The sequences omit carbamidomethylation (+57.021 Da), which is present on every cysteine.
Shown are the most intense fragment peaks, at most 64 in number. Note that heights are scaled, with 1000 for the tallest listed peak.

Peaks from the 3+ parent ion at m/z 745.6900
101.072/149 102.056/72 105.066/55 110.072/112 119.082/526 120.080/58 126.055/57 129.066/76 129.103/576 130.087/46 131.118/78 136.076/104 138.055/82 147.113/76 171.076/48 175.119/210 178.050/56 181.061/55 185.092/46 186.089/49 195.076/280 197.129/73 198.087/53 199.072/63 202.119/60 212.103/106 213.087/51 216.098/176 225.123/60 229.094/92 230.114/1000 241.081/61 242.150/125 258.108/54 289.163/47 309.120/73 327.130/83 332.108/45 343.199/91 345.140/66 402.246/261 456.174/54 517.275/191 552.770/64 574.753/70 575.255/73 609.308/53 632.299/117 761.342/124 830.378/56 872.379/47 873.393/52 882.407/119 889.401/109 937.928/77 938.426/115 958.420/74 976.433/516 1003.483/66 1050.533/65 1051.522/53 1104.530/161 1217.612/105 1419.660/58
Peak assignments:
mz,ion
230.114,b2
976.433,y8
402.246,y3
175.119,y1
517.275,y4
216.098,QS internal
1104.530,y9
101.072,imm(Q)
242.150,QI internal
761.342,y6
882.407,y15++
632.299,y5
938.426,y16-NH3++ iso1
889.401,y7
212.103,b2-H2O
1217.612,y10
343.199,b3
327.130,SQE-H2O internal
937.928,y16-NH3++
958.420,y8-H2O
102.056,imm(E)
345.140,SQE internal
552.770,y9++
202.119,a2
1419.660,y12
830.378,y14-NH3++
258.108,QE internal
198.087,QS-H2O internal
609.308,y10++
873.393,y15-H2O++
213.087,b2-NH3
289.163,y2
872.379,y7-NH3
332.108,ESD internal
Ranking:
* TQIQSQESDLKSQEDDLNR with an M+1 precursor (90%)
Share of listed intensity explained: 60%
Cleavages seen: 14 of 18
From protein: Epidermal growth factor receptor substrate 15-like 1 (EPS15L1, Q9UBC2)
Order taken from the database: T1-Q2, S5-E7, S8-D9

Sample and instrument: The sample was taken from Homo sapiens. The digesting enzyme was trypsin. Which fragmentation method? HCD.